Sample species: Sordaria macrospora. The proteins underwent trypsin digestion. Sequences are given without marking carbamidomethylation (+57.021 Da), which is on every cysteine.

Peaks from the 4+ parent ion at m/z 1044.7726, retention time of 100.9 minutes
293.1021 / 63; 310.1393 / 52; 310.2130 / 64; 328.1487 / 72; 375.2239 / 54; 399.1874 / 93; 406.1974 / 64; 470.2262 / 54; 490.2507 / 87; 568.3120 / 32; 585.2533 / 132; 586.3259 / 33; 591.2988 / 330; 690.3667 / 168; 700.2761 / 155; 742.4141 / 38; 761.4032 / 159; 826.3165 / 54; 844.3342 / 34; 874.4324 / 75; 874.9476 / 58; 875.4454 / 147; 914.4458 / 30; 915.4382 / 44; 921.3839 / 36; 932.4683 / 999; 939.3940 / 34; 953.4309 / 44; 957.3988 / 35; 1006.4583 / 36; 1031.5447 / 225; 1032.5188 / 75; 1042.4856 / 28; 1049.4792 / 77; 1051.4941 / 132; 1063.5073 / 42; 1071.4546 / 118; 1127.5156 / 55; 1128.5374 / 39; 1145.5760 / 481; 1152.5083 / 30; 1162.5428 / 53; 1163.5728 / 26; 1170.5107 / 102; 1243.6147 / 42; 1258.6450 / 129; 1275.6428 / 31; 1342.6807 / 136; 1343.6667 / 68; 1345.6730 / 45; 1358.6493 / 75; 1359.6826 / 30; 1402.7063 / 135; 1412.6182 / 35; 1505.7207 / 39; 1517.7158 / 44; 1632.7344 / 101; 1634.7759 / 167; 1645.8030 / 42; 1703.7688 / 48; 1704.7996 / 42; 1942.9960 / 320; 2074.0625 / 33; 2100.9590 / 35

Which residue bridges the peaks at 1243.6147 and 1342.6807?
Gap: 99.0660 | Match: valine (V) | Residue mass: 99.0684

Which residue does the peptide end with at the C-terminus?
It is lysine (K).

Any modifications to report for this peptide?
Yes, this peptide has deamidation on N37.

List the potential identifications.
LASQSVGVDEKEVYELLTIPTEAADDGSLNVGNAVTN(+0.98)DLK - 98%

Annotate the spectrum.
internal PTE-H2O 310.1393; internal PTE 328.1487; y3 375.2239; internal PTEA 399.1874; internal YEL 406.1974; b5-NH3 470.2262; y4 490.2507; b6-H2O 568.3120; internal PTEAAD 585.2533; b6 586.3259; y5 591.2988; y6 690.3667; b8 742.4141; y7 761.4032; b16 2+ 874.4324; y8 875.4454; y9-H2O 914.4458; y9-NH3 915.4382; y9 932.4683; y10 1031.5447; y21-H2O 2+ 1042.4856; y21 2+ 1051.4941; y11-NH3 1128.5374; y11 1145.5760; b12 1243.6147; y12 1258.6450; b13 1342.6807; y13 1345.6730; y14 1402.7063; b15 1634.7759

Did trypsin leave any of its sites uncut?
The count is 1, after K11.